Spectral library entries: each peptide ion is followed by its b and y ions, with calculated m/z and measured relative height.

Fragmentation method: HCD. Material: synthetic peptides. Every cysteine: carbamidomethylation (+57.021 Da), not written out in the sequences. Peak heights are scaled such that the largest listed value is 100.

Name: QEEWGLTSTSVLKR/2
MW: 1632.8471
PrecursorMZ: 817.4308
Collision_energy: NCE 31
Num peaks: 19
175.119 42 y1
258.108 30 b2
303.214 3 y2
387.151 35 b3
416.298 13 y3
446.267 5 y8^2
515.366 5 y4
531.319 9 y10^2
602.398 12 y5
624.359 10 y11^2
630.252 5 b5
688.880 5 y12^2
703.446 17 y6
790.478 39 y7
891.526 91 y8
1004.610 27 y9
1061.631 100 y10
1247.711 45 y11
1376.753 27 y12

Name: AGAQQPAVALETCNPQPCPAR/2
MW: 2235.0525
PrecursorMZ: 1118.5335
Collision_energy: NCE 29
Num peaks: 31
129.066 6 b2
175.119 8 y1
200.103 35 b3
328.162 58 b4
343.209 21 y3
456.220 58 b5
503.239 4 y4
553.273 5 b6
600.292 65 y5
624.310 17 b7
723.378 42 b8
728.351 6 y6
794.416 17 b9
825.404 62 y7
842.401 2 y15^2
890.927 24 y16^2
907.500 9 b10
939.447 23 y8
954.956 4 y17^2
1036.542 6 b11
1099.477 20 y9
1137.590 2 b12
1200.525 41 y10
1329.567 49 y11
1411.663 4 b14
1442.651 49 y12
1513.689 90 y13
1612.757 21 y14
1683.794 10 y15
1780.847 100 y16
1908.906 2 y17

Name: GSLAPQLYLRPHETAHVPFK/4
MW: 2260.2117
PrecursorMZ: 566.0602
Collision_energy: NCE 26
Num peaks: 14
145.061 2 b2
147.113 1 y1
258.145 7 b3
329.182 6 b4
391.234 7 y3
612.669 2 y15^3
645.020 100 y16^3
668.699 34 y17^3
706.393 5 y18^3
716.396 5 y12^2
797.928 6 y13^2
854.470 12 y14^2
918.499 4 y15^2
967.026 2 y16^2

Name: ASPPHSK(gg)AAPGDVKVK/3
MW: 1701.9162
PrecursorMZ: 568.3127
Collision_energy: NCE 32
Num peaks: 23
147.113 7 y1
159.076 26 b2
246.181 7 y2
371.727 57 y7^2
374.276 6 y3
407.245 3 y8^2
442.764 2 y9^2
445.728 4 b8^2
473.345 14 y4
481.246 3 b9^2
588.372 4 y5
607.349 2 y11^2
645.393 16 y6
675.878 22 y12^2
724.404 27 y13^2
742.446 91 y7
772.931 100 y14^2
813.483 12 y8
816.447 4 y15^2
884.520 7 y9
890.448 4 b8
961.485 5 b9
1213.690 3 y11

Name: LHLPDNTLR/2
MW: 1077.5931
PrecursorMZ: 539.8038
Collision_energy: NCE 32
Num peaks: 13
175.119 7 y1
251.150 100 b2
252.150 7 y4^2
288.203 1 y2
358.190 2 y6^2
364.234 44 b3
414.732 1 y7^2
483.262 11 y8^2
503.294 14 y4
618.321 3 y5
715.373 91 y6
791.405 1 b7
828.457 46 y7

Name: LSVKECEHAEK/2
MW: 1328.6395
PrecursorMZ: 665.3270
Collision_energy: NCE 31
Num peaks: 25
147.113 29 y1
201.123 28 b2
276.155 20 y2
300.192 2 b3
347.193 28 y3
428.287 5 b4
484.251 26 y4
492.234 22 b8^2
515.735 68 y8^2
527.753 19 b9^2
557.329 11 b5
565.269 67 y9^2
592.274 52 b10^2
608.785 78 y10^2
613.294 9 y5
717.360 2 b6
773.325 41 y6
846.403 10 b7
902.367 100 y7
983.461 20 b8
1030.462 67 y8
1054.499 17 b9
1129.531 16 y9
1183.541 11 b10
1216.563 7 y10

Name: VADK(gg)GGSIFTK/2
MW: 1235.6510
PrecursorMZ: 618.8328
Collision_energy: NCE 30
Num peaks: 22
147.113 15 y1
171.113 19 b2
248.160 27 y2
286.140 8 b3
395.229 25 y3
476.267 28 y8^2
508.313 5 y4
528.278 13 b4
533.780 45 y9^2
569.299 39 y10^2
585.299 3 b5
595.345 5 y5
642.321 1 b6
652.366 17 y6
709.388 100 y7
729.353 3 b7
842.437 7 b8
951.526 16 y8
989.505 5 b9
1066.553 31 y9
1090.553 3 b10
1137.590 11 y10

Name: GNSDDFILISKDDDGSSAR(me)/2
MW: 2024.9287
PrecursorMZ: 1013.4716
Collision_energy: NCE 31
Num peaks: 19
189.135 12 y1
491.257 29 y5
606.284 15 y6
636.226 11 b6
639.320 4 y12^2
695.862 12 y13^2
721.311 18 y7
749.310 14 b7
769.396 12 y14^2
826.910 13 y15^2
836.338 20 y8
862.394 7 b8
927.939 7 y17^2
964.433 24 y9
975.478 5 b9
1051.465 100 y10
1164.549 56 y11
1277.633 65 y12
1390.717 18 y13

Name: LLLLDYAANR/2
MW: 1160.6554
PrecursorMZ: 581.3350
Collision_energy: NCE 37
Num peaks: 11
175.119 15 y1
227.175 100 b2
289.162 4 y2
340.259 12 b3
360.199 8 y3
431.236 16 y4
594.299 70 y5
709.326 55 y6
822.410 43 y7
935.495 40 y8
1048.579 4 y9

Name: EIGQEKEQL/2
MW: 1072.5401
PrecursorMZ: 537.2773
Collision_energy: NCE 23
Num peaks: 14
132.102 45 y1
243.134 49 b2
260.160 13 y2
389.203 3 y3
407.701 15 b7^2
416.214 11 y7^2
471.730 24 b8^2
472.756 5 y8^2
517.298 16 y4
646.341 34 y5
774.399 7 y6
814.394 24 b7
831.421 100 y7
942.453 21 b8

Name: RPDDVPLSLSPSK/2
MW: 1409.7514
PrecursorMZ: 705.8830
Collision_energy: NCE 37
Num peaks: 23
147.113 26 y1
234.145 43 y2
254.161 12 b2
331.198 100 y3
340.672 12 b6^2
369.188 21 b3
397.214 2 b7^2
418.230 31 y4
440.730 7 b8^2
484.215 52 b4
531.314 3 y5
540.788 2 b10^2
583.283 37 b5
618.346 4 y6
680.336 1 b6
793.420 18 b7
828.483 5 y8
880.452 28 b8
927.551 3 y9
993.536 12 b9
1042.578 2 y10
1080.568 29 b10
1264.653 2 b12

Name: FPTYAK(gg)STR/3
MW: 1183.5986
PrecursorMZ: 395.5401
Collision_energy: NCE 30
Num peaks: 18
175.119 16 y1
182.103 2 y3^2
245.128 15 b2
276.167 17 y2
303.172 3 y4^2
338.690 4 y5^2
346.176 8 b3
363.199 100 y3
420.222 6 y6^2
470.746 2 y7^2
509.239 4 b4
519.272 11 y8^2
580.277 6 b5
605.337 16 y4
676.374 34 y5
822.414 2 b6
839.437 26 y6
940.485 21 y7

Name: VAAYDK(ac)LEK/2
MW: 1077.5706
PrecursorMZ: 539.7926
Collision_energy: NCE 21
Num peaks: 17
147.113 6 y1
171.113 59 b2
242.150 23 b3
276.155 5 y2
389.239 2 y3
405.213 5 b4
419.221 3 y6^2
454.740 26 y7^2
490.258 10 y8^2
520.240 3 b5
559.345 5 y4
674.372 24 y5
803.430 3 b7
837.435 36 y6
908.472 100 y7
932.472 5 b8
979.509 28 y8

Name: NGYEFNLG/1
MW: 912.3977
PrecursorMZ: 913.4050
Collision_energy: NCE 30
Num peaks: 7
172.072 25 b2
189.123 5 y2
335.135 100 b3
464.178 41 b4
611.246 18 b5
725.289 8 b6
838.373 13 b7